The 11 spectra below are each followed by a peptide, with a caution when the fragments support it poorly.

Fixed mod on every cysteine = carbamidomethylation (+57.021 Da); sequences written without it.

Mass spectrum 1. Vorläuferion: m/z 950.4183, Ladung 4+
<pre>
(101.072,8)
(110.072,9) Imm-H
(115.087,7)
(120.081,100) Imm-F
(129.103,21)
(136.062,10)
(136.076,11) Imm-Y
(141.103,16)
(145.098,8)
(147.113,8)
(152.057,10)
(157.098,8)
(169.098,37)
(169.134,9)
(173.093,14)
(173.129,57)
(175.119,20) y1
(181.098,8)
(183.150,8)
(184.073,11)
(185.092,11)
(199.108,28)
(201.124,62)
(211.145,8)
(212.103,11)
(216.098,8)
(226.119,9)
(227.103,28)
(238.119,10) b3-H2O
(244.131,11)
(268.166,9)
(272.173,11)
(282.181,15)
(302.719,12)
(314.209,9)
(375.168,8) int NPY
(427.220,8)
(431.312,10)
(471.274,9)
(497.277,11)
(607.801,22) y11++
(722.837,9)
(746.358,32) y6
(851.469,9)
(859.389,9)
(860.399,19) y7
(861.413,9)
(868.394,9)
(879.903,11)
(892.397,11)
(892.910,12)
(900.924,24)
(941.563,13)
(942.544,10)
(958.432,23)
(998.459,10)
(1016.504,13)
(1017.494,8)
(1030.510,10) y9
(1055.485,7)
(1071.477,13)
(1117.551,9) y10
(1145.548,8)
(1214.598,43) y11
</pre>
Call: SAPPTAM[+15.9949]SSPNVS[+79.9663]PPHSYSPYN[+0.9840]FAPSGLNPYSHSR
Probability correct: 15%
Not ruled out: SAPPTAM[+15.9949]SSPN[+0.9840]VS[+79.9663]PPHSYSPYNFAPSGLNPYSHSR, probability 15%; S[+79.9663]APPTAM[+15.9949]SSPNVSPPHSYSPYNFAPSGLNPYSHSR selected as M+1, probability 5%; SAPPTAM[+15.9949]SSPNVS[+79.9663]PPHSYSPYNFAPSGLNPYSHSR selected as M+1, probability 5%

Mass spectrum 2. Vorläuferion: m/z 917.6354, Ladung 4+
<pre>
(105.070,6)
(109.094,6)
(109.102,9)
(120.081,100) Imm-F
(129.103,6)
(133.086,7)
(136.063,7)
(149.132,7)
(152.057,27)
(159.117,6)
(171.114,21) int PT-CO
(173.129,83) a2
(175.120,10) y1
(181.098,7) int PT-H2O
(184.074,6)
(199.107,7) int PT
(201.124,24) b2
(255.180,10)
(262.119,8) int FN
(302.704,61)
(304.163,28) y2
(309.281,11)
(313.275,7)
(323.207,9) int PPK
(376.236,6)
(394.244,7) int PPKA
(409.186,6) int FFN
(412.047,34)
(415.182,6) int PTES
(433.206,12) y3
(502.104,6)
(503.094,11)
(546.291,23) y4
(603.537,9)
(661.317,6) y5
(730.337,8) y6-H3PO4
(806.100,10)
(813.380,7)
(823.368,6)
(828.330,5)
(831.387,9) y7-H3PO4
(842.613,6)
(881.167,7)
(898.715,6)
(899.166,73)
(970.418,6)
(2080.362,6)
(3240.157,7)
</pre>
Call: TVPTESFFNFFS[+79.9663]PPKAPTDDDESTTS[+79.9663]DIEER selected as M+1
Probability correct: 45%
Not ruled out: TVPTES[+79.9663]FFNFFSPPKAPTDDDESTTS[+79.9663]DIEER selected as M+1, probability 15%; TVPT[+79.9663]ESFFNFFSPPKAPTDDDESTTS[+79.9663]DIEER selected as M+1, probability 10%; TVPTESFFNFFSPPKAPTDDDES[+79.9663]TTS[+79.9663]DIEER selected as M+1, probability 5%

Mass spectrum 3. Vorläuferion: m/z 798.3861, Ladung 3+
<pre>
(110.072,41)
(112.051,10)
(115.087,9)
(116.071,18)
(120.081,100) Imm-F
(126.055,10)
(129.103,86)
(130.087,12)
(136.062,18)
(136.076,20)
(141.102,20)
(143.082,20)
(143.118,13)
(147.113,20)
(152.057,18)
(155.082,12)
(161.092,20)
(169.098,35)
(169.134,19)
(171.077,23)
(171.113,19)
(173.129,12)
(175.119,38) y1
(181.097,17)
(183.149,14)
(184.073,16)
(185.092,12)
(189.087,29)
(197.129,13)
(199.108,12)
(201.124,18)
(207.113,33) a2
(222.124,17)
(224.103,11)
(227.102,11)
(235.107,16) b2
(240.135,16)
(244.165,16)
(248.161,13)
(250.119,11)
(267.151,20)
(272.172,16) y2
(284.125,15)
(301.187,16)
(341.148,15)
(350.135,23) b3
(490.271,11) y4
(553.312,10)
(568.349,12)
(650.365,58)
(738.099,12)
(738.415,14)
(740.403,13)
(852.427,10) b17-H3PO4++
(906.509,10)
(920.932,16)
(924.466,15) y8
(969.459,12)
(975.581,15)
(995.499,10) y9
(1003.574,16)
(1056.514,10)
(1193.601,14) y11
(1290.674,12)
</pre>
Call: SFDISAKSPVS[+79.9663]PTAGEFTFAPR selected as M+1
Probability correct: 35%
Not ruled out: SFDISAKS[+79.9663]PVSPTAGEFTFAPR selected as M+1, probability 30%; SFDIS[+79.9663]AKSPVSPTAGEFTFAPR selected as M+1, probability 5%

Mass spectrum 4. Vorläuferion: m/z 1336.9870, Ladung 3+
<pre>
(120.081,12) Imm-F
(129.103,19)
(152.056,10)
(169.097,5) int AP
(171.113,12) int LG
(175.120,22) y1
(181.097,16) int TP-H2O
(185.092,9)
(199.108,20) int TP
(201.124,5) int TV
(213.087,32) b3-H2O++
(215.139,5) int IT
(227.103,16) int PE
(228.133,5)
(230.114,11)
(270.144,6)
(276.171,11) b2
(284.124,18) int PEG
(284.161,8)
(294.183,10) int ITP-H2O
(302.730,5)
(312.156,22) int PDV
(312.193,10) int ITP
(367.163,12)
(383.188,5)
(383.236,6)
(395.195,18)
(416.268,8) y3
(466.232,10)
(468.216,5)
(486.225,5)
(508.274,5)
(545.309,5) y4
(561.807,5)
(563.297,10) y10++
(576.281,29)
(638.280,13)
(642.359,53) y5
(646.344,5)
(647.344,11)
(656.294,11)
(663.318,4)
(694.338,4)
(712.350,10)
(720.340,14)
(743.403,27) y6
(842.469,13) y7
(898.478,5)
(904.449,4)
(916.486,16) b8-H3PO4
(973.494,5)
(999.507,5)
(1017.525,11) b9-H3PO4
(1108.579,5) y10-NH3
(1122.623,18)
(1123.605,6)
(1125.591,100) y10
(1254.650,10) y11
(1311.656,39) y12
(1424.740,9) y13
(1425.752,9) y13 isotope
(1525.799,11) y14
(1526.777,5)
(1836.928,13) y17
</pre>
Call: FKS[+79.9663]TVEEITPEGTTSTPTIAPDVTLGEPGEVTPEQLR selected as M+2
Probability correct: 35%
Not ruled out: FKST[+79.9663]VEEITPEGTTSTPTIAPDVTLGEPGEVTPEQLR selected as M+2, probability 25%; FKSTVEEIT[+79.9663]PEGTTSTPTIAPDVTLGEPGEVTPEQLR selected as M+2, probability 20%; FKSTVEEITPEGTTST[+79.9663]PTIAPDVTLGEPGEVTPEQLR selected as M+2, probability 5%
Protein: non-specific serine/threonine protein kinase (stk-30, Q7RX41)

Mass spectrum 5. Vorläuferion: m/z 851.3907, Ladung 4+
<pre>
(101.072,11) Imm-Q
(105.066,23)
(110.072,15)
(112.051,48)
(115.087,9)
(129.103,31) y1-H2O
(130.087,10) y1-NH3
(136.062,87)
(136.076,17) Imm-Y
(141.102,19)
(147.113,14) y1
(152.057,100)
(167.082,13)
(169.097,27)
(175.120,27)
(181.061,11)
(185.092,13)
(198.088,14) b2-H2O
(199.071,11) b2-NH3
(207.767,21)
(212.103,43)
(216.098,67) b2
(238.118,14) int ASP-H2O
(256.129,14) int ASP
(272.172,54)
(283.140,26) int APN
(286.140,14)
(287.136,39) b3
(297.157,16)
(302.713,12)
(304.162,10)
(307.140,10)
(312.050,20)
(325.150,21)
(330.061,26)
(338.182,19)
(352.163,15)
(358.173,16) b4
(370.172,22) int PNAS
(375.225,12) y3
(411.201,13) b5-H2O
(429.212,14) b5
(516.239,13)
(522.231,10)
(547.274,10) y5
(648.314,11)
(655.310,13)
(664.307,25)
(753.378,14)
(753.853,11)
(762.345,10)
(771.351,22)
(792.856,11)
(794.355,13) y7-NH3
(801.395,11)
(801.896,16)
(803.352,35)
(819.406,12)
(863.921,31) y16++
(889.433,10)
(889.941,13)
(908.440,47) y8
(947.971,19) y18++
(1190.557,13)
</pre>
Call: SQAAAASGASS[+79.9663]PAPNASPAPASSAYNKPYTGDVEK selected as M+2
Probability correct: 40%
Not ruled out: SQAAAASGASSPAPNAS[+79.9663]PAPASSAYNKPYTGDVEK selected as M+2, probability 25%; SQAAAASGAS[+79.9663]SPAPNASPAPASSAYNKPYTGDVEK selected as M+2, probability 10%; SQAAAAS[+79.9663]GASSPAPNASPAPASSAYNKPYTGDVEK selected as M+2, probability 10%
Protein: Transcription elongation factor (NCU02563, Q7SHQ2)

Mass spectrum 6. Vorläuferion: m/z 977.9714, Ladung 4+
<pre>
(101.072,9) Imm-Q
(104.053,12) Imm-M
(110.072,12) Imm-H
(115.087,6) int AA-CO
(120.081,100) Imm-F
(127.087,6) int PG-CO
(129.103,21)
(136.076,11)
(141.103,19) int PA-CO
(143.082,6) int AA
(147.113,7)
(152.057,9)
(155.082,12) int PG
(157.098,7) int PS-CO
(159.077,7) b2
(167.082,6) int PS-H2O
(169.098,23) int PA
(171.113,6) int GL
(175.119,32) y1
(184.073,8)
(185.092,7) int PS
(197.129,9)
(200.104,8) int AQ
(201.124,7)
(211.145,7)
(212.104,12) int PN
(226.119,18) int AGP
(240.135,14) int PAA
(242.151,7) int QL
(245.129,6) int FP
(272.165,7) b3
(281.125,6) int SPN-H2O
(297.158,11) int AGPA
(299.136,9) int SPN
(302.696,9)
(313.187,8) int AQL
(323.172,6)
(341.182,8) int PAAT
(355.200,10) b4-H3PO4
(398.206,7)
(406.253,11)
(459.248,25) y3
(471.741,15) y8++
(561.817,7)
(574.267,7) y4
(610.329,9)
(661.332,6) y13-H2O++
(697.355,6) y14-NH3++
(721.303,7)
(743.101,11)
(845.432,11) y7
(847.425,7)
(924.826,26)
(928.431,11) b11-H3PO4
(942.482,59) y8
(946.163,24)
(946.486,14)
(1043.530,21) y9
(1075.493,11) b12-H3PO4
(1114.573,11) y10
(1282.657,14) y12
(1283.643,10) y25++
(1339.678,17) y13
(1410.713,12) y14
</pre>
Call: TGLT[+79.9663]PGGSGSMFPAPSPNSTLFAQLAGPAATPGTIDFHR selected as M+2
Probability correct: 35%
Not ruled out: TGLTPGGSGSMFPAPS[+79.9663]PNSTLFAQLAGPAATPGTIDFHR selected as M+2, probability 20%; TGLTPGGSGS[+79.9663]MFPAPSPNSTLFAQLAGPAATPGTIDFHR selected as M+2, probability 15%; TGLTPGGS[+79.9663]GSMFPAPSPNSTLFAQLAGPAATPGTIDFHR selected as M+2, probability 10%

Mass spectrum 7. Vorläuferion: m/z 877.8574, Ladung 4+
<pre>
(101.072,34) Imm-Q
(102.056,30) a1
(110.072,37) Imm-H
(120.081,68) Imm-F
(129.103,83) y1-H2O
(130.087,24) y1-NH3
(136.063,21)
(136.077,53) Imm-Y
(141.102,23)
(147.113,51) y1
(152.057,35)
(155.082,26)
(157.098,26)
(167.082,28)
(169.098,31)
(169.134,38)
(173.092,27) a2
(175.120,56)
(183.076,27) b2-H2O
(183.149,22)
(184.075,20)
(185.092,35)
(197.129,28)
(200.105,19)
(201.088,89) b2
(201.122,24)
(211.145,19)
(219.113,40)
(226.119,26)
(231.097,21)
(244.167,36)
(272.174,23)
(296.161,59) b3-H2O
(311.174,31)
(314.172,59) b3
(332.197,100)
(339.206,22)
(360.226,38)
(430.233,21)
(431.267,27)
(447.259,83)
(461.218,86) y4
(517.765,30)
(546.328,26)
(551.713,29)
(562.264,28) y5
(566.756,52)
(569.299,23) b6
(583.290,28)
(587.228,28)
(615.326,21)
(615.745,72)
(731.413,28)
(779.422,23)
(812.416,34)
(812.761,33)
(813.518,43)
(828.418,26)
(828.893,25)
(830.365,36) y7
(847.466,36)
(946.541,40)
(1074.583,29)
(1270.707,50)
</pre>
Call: EALAPSY[+79.9663]EDGESTTEEEAQADN[+0.9840]FIHMTPGCK
Probability correct: 20%
Not ruled out: EALAPS[+79.9663]YEDGESTTEEEAQADNFIHMTPGCK selected as M+1, probability 10%; EALAPSY[+79.9663]EDGESTTEEEAQADNFIHMTPGCK selected as M+1, probability 5%; EALAPSYEDGES[+79.9663]TTEEEAQADNFIHMTPGCK selected as M+1, probability 5%

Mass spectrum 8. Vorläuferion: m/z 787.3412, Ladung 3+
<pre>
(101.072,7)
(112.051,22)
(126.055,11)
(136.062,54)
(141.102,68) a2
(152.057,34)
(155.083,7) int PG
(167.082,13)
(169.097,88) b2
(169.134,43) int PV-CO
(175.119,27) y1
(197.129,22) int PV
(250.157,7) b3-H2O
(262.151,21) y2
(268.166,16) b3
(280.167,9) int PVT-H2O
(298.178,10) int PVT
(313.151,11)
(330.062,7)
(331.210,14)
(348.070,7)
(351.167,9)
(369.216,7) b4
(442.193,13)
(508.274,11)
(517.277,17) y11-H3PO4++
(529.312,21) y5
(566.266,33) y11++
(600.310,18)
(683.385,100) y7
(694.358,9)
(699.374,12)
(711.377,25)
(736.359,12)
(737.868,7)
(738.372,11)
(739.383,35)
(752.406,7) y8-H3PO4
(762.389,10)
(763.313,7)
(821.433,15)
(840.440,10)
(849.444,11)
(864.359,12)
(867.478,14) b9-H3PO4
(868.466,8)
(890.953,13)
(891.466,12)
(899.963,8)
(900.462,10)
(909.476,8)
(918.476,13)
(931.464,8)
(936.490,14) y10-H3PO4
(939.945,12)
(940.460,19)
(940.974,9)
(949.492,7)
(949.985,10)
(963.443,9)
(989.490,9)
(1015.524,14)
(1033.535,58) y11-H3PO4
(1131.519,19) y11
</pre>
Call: APVTATRTS[+79.9663]PS[+79.9663]PPSS[+79.9663]PGPAVSR
Probability correct: 65%
Not ruled out: APVTATRT[+79.9663]SPS[+79.9663]PPSS[+79.9663]PGPAVSR, probability 10%; APVTAT[+79.9663]RTSPS[+79.9663]PPSS[+79.9663]PGPAVSR, probability 10%
Protein: Wings apart-like protein C-terminal domain-containing protein (NCU01445, Q1K4R4)

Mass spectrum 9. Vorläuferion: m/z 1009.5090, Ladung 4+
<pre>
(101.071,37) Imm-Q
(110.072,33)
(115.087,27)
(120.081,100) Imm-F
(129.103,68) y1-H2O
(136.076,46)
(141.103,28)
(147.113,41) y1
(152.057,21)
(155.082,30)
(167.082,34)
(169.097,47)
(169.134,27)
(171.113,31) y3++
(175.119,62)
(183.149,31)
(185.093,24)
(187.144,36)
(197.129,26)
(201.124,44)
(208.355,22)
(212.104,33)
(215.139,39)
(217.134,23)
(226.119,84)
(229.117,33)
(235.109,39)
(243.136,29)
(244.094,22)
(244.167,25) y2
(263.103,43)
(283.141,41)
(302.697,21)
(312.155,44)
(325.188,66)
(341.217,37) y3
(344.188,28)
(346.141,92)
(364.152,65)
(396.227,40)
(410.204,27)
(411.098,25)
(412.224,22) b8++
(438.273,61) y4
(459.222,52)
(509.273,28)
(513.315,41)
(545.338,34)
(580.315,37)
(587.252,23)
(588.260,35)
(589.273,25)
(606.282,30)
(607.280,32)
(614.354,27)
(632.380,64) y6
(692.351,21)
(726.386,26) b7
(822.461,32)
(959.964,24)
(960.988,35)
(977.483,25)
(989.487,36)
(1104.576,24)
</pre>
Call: RNTPSVAPLTS[+79.9663]PFPGQPGIASPPPAGPFQQGAPTPPPPPK selected as M+2
Probability correct: 20%
Not ruled out: RNTPSVAPLTSPFPGQPGIAS[+79.9663]PPPAGPFQ[+0.9840]QGAPTPPPPPK selected as M+1, probability 5%; RNTPSVAPLT[+79.9663]SPFPGQPGIASPPPAGPFQQGAPTPPPPPK selected as M+2, probability 5%; RNTPSVAPLTSPFPGQPGIASPPPAGPFQQGAPT[+79.9663]PPPPPK selected as M+2, probability 5%

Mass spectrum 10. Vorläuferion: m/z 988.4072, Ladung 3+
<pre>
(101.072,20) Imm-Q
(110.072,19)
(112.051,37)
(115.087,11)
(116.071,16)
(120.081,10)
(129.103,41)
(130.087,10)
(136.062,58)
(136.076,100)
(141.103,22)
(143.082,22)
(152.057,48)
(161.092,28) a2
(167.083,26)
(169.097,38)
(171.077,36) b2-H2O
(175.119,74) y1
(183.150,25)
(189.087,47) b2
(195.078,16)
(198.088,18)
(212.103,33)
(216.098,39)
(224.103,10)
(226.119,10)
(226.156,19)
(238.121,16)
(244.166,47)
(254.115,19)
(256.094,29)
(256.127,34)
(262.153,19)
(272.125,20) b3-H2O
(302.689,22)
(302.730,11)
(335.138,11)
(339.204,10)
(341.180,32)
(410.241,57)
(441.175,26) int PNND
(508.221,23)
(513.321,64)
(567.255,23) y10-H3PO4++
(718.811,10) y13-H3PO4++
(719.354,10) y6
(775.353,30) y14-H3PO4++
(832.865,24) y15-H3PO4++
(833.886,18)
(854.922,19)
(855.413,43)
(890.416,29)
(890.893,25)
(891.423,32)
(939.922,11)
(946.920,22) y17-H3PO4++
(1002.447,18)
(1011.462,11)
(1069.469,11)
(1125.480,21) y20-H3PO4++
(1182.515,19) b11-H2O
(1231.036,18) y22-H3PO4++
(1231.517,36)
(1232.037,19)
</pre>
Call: TSTNPNNDQLDDLSTDS[+79.9663]SEEMGAERR selected as M+1
Probability correct: 40%
Not ruled out: TSTNPNNDQLDDLSTDSS[+79.9663]EEMGAERR selected as M+1, probability 40%; TSTNPNNDQLDDLS[+79.9663]TDSSEEMGAERR selected as M+1, probability 5%
Protein: AP-3 complex subunit delta (NCU04652, Q1K6G3)

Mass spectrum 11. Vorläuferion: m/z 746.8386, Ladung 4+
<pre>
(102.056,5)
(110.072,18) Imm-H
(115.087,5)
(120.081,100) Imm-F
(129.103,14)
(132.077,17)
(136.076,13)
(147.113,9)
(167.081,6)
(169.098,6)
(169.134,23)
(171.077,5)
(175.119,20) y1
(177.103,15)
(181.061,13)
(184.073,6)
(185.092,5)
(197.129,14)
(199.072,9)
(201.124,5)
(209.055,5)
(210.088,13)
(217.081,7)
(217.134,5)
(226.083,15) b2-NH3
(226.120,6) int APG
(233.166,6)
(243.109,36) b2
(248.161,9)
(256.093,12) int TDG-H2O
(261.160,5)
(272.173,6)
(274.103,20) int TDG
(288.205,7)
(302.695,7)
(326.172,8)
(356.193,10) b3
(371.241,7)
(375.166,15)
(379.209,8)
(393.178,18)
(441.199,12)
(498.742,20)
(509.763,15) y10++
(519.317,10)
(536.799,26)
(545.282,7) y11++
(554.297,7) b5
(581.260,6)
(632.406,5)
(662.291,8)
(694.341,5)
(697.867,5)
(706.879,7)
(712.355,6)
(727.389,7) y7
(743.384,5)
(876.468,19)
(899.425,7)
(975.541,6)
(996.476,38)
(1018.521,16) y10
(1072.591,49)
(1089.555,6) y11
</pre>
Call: NQIPTDGHAT[+79.9663]PTGS[+79.9663]PFIAPGHGHGTVTR selected as M+1
Probability correct: 60%
Not ruled out: NQIPTDGHAT[+79.9663]PT[+79.9663]GSPFIAPGHGHGTVTR selected as M+1, probability 10%; NQIPTDGHATPT[+79.9663]GS[+79.9663]PFIAPGHGHGTVTR selected as M+1, probability 10%; NQIPT[+79.9663]DGHATPTGS[+79.9663]PFIAPGHGHGTVTR selected as M+1, probability 5%
Protein: AMP deaminase (NCU02979, F5HH09)

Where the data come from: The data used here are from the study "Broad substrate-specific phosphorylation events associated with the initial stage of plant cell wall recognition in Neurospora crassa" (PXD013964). The sample material stems from Neurospora crassa. Protein digestion was performed with trypsin. The peptides were measured on Q Exactive.